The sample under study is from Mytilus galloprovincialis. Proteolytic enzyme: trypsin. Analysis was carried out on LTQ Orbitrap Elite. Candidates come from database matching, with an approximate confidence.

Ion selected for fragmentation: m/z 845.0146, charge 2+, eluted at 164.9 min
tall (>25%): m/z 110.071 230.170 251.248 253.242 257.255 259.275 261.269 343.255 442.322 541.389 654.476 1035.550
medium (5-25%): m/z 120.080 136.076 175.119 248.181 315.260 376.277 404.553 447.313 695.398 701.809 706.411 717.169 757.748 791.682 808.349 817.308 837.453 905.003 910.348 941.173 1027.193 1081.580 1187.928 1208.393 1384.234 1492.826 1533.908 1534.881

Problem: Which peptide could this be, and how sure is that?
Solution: [TMT6plex]-IVVLPTMC[Carbamidomethyl]VAK[TMT6plex] [99%]

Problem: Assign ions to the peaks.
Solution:
230.170  cleaved tag
315.260  a_1
343.255  b_1
376.277  y_1
442.322  b_2
447.313  y_2
541.389  b_3
654.476  b_4
706.411  y_4
837.453  y_5
1035.550  y_7